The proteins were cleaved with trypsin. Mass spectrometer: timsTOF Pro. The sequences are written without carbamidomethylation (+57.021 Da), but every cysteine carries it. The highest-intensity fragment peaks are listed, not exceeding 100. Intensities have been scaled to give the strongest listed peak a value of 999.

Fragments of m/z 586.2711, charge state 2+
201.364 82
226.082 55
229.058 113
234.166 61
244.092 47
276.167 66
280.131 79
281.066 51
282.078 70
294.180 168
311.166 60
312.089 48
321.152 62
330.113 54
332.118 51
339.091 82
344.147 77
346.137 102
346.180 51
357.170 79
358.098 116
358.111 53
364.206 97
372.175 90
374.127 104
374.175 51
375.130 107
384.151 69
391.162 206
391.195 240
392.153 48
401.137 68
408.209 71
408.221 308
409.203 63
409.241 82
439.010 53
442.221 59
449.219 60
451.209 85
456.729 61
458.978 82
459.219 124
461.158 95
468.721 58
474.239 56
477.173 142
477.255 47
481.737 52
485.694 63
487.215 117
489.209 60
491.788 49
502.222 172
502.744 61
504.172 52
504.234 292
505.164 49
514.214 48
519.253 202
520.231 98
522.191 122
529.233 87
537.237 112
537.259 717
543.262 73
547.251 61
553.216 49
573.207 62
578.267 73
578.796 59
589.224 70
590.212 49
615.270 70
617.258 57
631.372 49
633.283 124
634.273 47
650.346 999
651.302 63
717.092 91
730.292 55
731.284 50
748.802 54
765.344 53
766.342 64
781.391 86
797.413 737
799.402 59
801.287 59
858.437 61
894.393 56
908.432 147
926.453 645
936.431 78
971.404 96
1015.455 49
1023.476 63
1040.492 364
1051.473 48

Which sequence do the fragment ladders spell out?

The precursor appears at m/z 586.2711 with charge 2+; its neutral mass is 1170.528 Da.

We read the y series from the C-terminus, starting from water plus a proton (19.018):
y2 294.180: +275.162 = possibly F + K
y3 408.221: +114.041 = N
y4 537.259: +129.038 = E
y5 650.346: +113.087 = L/I
y6 797.413: +147.067 = F
y7 926.453: +129.040 = E
y8 1040.492: +114.039 = N
Gap between the last y ion and the whole peptide (MH+): 131.04 = M

So far the sequence reads MNEFLEN{275.162}, with masses in place of the unread parts. Mass does not tell L from I, so L stands for either.

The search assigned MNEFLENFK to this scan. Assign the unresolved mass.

- FK: calculated 275.163, observed 275.162
Its calculated mass is 1170.538 Da, and the precursor gives 1170.528.

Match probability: 99%
Fragment assignments:
* 650.346 = y5
* 797.413 = y6
* 537.259 = y4
* 926.453 = y7
* 1040.492 = y8
* 408.221 = y3
* 391.195 = y3-NH3
* 519.253 = y4-H2O
* 294.180 = y2
* 375.130 = b3
* 520.231 = y4-NH3
* 276.167 = y2-H2O
* 1023.476 = y8-NH3
* 226.082 = int NE-H2O
* 244.092 = int NE